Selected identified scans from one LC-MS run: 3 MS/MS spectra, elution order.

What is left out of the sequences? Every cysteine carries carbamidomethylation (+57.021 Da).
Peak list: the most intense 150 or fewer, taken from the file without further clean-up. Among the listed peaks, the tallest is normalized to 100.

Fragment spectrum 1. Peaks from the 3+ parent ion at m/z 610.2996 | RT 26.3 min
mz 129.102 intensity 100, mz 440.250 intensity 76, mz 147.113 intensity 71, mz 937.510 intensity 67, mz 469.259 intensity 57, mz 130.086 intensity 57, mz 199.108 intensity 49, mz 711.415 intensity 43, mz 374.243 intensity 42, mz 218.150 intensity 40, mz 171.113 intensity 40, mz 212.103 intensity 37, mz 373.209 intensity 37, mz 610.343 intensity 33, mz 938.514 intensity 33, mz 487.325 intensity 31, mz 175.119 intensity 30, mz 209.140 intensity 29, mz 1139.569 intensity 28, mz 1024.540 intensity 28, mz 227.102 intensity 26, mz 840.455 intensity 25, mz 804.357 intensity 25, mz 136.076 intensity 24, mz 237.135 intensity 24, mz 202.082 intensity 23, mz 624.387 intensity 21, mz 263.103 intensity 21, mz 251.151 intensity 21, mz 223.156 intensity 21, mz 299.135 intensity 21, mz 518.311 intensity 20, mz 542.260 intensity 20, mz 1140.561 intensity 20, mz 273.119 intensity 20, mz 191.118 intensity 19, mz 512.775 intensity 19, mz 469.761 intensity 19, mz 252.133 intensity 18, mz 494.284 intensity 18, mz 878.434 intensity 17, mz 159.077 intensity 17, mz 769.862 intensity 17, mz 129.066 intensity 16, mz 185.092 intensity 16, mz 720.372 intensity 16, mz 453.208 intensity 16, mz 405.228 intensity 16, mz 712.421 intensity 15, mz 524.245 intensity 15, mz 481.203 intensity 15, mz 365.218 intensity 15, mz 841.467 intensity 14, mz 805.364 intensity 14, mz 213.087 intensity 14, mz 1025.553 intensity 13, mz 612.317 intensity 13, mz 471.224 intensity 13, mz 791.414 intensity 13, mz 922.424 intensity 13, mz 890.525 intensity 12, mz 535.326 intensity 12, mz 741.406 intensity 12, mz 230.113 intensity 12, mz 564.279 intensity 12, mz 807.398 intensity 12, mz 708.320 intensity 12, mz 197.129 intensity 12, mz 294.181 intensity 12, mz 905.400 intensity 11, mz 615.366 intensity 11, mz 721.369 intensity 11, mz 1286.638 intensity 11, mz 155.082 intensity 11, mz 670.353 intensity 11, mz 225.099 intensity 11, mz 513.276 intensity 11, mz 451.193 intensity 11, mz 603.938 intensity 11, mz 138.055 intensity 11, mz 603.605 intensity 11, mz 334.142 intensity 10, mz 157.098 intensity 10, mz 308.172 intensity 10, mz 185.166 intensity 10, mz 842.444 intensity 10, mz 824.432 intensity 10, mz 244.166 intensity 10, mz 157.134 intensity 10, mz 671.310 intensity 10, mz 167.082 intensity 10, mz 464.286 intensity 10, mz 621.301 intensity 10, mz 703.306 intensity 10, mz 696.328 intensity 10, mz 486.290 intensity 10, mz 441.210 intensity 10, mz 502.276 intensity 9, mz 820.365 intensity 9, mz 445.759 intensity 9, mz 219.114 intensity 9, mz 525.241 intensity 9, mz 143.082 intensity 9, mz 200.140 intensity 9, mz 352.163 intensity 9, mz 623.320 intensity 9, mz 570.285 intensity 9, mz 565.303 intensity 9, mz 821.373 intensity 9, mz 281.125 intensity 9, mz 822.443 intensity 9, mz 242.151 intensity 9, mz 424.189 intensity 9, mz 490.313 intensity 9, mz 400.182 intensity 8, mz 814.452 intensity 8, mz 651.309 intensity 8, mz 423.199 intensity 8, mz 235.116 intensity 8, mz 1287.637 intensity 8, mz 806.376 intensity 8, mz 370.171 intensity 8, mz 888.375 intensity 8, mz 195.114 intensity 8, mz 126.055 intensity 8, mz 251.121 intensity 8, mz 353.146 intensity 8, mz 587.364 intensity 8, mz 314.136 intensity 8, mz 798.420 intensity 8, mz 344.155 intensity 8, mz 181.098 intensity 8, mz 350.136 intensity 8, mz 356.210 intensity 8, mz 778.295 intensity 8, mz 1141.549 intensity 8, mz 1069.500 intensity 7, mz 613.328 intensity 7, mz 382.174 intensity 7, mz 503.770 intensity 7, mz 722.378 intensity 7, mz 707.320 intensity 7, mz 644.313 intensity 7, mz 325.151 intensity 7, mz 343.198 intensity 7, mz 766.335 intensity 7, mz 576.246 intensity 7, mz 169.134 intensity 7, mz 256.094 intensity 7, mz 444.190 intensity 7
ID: TPNSAAFDSPESHIGVAK isolated at M+1
Confidence: confident, 99%
Ions assigned: 129.102 y1-H2O; 130.086 y1-NH3; 147.113 y1; 171.113 a2; 181.098 b2-H2O; 199.108 b2; 200.140 y2-H2O; 212.103 int SAA-H2O; 218.150 y2; 230.113 int SAA; 244.166 y5(2+); 273.119 int NSA; 281.125 int PNS-H2O; 299.135 int PNS; 308.172 int HIG; 314.136 int SPE; 334.142 int AFD; 344.155 int NSAA; 350.136 int FDS; 356.210 y7(2+); 370.171 int PNSA; 374.243 y4; 382.174 b4-H2O; 400.182 b4; 441.210 int PNSAA; 451.193 int PESH; 453.208 b5-H2O; 469.259 y9(2+); 469.761 y9(2+) iso1; 471.224 b5; 487.325 y5; 503.770 y10-H2O(2+); 512.775 y10(2+); 513.276 y10(2+) iso1; 524.245 b6-H2O; 542.260 b6; 564.279 int PESHI; 570.285 y11(2+); 621.301 int PESHIG; 624.387 y6; 671.310 b7-H2O; 711.415 y7; 712.421 y7 iso1; 804.357 b8; 805.364 b8 iso1; 822.443 y8-H2O; 840.455 y8; 937.510 y9; 938.514 y9 iso1; 1024.540 y10; 1139.569 y11; 1286.638 y12; 1287.637 y12 iso1

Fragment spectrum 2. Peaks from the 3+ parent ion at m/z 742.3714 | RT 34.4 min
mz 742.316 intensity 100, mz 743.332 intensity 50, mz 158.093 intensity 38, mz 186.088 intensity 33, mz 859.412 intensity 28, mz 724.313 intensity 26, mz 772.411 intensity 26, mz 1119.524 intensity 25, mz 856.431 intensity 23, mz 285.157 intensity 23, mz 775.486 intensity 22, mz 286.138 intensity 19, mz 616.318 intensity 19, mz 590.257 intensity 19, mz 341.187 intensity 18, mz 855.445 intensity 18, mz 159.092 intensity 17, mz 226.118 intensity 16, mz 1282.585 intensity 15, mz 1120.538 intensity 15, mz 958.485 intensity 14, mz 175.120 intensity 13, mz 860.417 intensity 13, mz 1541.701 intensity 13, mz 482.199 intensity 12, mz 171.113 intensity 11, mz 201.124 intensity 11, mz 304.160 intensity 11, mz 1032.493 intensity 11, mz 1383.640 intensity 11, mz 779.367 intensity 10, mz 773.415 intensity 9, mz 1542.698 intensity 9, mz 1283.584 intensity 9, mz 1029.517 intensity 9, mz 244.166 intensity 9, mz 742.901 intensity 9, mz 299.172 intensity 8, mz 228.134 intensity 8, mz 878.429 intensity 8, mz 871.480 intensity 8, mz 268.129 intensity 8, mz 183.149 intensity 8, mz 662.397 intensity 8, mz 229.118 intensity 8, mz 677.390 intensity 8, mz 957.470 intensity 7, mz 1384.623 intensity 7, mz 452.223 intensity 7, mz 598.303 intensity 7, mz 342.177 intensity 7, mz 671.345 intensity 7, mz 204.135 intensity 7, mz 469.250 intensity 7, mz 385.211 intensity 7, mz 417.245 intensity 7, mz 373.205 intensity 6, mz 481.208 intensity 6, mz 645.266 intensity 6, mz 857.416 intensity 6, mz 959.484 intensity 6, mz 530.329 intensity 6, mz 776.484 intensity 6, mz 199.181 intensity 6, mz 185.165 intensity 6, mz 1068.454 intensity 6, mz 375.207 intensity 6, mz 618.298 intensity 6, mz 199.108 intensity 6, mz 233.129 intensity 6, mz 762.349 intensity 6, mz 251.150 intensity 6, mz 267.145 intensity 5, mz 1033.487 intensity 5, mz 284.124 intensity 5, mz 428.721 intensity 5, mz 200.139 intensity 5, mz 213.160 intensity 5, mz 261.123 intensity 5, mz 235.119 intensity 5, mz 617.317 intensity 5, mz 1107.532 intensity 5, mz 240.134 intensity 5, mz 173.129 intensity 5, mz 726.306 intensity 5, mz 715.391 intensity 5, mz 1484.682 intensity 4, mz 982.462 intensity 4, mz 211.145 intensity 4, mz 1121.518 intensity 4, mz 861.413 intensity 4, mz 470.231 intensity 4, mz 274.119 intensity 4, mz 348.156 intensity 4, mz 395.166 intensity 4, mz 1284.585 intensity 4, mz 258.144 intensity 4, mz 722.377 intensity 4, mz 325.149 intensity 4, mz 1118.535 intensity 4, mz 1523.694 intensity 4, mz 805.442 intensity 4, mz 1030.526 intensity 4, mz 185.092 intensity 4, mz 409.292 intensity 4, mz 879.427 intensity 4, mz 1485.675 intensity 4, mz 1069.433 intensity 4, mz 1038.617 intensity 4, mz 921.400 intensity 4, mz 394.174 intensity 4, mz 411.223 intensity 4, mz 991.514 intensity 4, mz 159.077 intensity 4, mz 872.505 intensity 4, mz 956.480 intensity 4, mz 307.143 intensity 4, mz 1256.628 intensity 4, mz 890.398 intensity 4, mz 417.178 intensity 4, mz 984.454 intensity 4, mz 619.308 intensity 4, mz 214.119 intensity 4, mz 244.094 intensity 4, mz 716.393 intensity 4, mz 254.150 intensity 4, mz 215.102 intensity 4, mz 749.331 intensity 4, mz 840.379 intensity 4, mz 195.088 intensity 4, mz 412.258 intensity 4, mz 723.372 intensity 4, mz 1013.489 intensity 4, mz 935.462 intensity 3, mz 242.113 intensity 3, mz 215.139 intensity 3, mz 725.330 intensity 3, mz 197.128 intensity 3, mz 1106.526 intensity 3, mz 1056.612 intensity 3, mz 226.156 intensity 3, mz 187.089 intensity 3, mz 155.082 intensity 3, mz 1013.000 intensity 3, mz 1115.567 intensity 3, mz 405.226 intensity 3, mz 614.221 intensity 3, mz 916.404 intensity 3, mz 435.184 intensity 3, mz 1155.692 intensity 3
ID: NAVGIDLGTTYSCVGVFQHGK isolated at M+2
Confidence: confident, 99%
Ions assigned: 158.093 a2; 186.088 b2; 187.089 b2 iso1; 204.135 y2; 228.134 int AVG; 267.145 b3-H2O; 268.129 b3-NH3; 285.157 b3; 286.138 int GID; 325.149 b4-NH3; 342.177 b4; 385.211 int VGID; 452.223 y4-NH3; 469.250 y4; 616.318 y5; 617.317 y5 iso1; 715.391 y6; 716.393 y6 iso1; 722.377 b8-H2O; 762.349 y14-NH3(2+); 772.411 y7; 773.415 y7 iso1; 871.480 y8; 1118.535 y10; 1523.694 y14-NH3

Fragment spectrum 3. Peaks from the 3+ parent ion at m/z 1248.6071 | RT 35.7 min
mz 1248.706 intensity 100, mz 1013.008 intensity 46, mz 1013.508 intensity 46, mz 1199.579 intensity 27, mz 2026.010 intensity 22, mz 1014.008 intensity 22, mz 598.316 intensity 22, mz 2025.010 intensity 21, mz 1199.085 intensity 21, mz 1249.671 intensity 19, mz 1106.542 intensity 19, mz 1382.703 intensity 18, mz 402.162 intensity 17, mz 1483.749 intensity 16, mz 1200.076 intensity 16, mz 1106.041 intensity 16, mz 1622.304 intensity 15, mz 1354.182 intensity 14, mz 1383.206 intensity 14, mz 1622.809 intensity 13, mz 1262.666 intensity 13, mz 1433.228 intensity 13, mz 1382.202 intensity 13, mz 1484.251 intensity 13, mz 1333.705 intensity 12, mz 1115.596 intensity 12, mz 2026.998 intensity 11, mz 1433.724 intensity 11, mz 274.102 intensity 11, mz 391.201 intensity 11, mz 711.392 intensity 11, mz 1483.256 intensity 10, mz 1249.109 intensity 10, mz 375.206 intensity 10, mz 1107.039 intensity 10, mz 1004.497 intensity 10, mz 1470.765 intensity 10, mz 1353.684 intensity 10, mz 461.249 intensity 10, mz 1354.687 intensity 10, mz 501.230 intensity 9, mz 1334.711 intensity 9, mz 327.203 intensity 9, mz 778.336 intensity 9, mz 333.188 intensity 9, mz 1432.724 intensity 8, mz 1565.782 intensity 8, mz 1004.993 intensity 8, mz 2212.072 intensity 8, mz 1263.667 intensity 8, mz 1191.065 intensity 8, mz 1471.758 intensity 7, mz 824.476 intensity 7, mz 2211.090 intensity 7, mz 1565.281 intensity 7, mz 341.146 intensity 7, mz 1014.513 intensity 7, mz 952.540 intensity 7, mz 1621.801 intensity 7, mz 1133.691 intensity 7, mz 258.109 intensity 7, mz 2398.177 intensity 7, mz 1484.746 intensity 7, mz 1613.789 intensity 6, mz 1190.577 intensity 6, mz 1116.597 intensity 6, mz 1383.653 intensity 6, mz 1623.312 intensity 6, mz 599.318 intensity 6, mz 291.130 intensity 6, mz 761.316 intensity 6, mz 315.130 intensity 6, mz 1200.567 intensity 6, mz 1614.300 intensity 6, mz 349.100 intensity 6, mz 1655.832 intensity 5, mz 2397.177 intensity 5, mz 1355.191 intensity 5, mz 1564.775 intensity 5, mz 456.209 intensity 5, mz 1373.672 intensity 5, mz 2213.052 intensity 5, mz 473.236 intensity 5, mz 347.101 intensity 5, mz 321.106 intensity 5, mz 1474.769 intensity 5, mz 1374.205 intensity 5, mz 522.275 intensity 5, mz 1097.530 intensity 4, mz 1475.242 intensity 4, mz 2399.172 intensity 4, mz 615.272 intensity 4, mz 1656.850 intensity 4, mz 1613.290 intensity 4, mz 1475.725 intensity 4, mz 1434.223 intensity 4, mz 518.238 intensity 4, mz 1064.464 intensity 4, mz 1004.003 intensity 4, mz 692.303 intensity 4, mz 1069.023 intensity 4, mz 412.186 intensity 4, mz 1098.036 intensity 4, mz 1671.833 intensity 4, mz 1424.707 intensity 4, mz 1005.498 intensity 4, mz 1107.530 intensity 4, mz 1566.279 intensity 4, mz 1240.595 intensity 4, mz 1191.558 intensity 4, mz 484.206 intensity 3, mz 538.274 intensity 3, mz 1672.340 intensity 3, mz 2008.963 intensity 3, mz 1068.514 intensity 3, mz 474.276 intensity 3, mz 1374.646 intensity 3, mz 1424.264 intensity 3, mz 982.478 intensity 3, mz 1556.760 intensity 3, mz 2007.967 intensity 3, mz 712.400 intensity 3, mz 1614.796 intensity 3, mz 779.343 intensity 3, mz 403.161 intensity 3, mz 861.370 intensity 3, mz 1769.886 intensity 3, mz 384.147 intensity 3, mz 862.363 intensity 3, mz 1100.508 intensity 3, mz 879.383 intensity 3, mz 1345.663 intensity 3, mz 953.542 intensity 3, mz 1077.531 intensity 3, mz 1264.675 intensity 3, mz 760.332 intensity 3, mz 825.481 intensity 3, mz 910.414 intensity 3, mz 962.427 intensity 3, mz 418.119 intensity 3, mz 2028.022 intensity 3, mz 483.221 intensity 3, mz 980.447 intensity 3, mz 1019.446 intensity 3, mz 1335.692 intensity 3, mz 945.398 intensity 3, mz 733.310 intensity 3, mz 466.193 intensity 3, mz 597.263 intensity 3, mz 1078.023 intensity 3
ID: SGEQVNYTTGPIVWGEPGTNGQHAFYQLIHQGTR isolated at M+1
Confidence: confident, 99%
Ions assigned: 258.109 int EQ; 274.102 b3; 315.130 int GEQ; 333.188 y3; 341.146 int GEPG; 384.147 b4-H2O; 402.162 b4; 461.249 y4; 473.236 a5; 483.221 b5-H2O; 484.206 b5-NH3; 501.230 b5; 597.263 b6-H2O; 598.316 y5; 599.318 y5 iso1; 615.272 b6; 711.392 y6; 712.400 y6 iso1; 760.332 b7-H2O; 761.316 b7-NH3; 778.336 b7; 779.343 b7 iso1; 824.476 y7; 825.481 y7 iso1; 861.370 b8-H2O; 862.363 b8-NH3; 879.383 b8; 952.540 y8; 953.542 y8 iso1; 962.427 b9-H2O; 980.447 b9; 1004.003 y18-H2O(2+); 1004.497 y18-NH3(2+); 1004.993 y18-NH3(2+) iso1; 1005.498 y18-NH3(2+) iso2; 1013.008 y18(2+); 1013.508 y18(2+) iso1; 1014.008 y18(2+) iso2; 1014.513 y18(2+) iso3; 1019.446 b10-H2O; 1068.514 y19-H2O(2+); 1069.023 y19-H2O(2+) iso1; 1077.531 y19(2+); 1078.023 y19(2+) iso1; 1097.530 y20-NH3(2+); 1098.036 y20-NH3(2+) iso1; 1106.041 y20(2+); 1106.542 y20(2+) iso1; 1107.039 y20(2+) iso2; 1115.596 y9; 1116.597 y9 iso1; 1190.577 y21-NH3(2+); 1199.085 y21(2+); 1199.579 y21(2+) iso1; 1200.076 y21(2+) iso2; 1200.567 y21(2+) iso3; 1262.666 y10; 1263.667 y10 iso1; 1264.675 y10 iso2; 1333.705 y11; 1334.711 y11 iso1; 1353.684 y24(2+); 1354.182 y24(2+) iso1; 1354.687 y24(2+) iso2; 1355.191 y24(2+) iso3; 1373.672 y25-NH3(2+); 1382.202 y25(2+); 1382.703 y25(2+) iso1; 1383.206 y25(2+) iso2; 1432.724 y26(2+); 1433.228 y26(2+) iso1; 1433.724 y26(2+) iso2; 1434.223 y26(2+) iso3; 1470.765 y12; 1471.758 y12 iso1; 1483.256 y27(2+); 1483.749 y27(2+) iso1; 1484.251 y27(2+) iso2; 1484.746 y27(2+) iso3; 1564.775 y28(2+); 1565.281 y28(2+) iso1; 1565.782 y28(2+) iso2; 1566.279 y28(2+) iso3; 1613.290 y29-NH3(2+); 1613.789 y29-NH3(2+) iso1; 1614.300 y29-NH3(2+) iso2; 1614.796 y29-NH3(2+) iso3; 1621.801 y29(2+); 1622.304 y29(2+) iso1; 1622.809 y29(2+) iso2; 1623.312 y29(2+) iso3; 1655.832 y14; 1769.886 y15; 2007.967 y18-NH3; 2008.963 y18-NH3 iso1; 2025.010 y18; 2026.010 y18 iso1; 2026.998 y18 iso2; 2211.090 y20; 2397.177 y21; 2398.177 y21 iso1; 2399.172 y21 iso2

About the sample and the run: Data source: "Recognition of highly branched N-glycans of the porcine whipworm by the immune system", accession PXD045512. Species of origin: Trichuris suis. Proteins were proteolysed with trypsin. The peptides were measured on Q Exactive.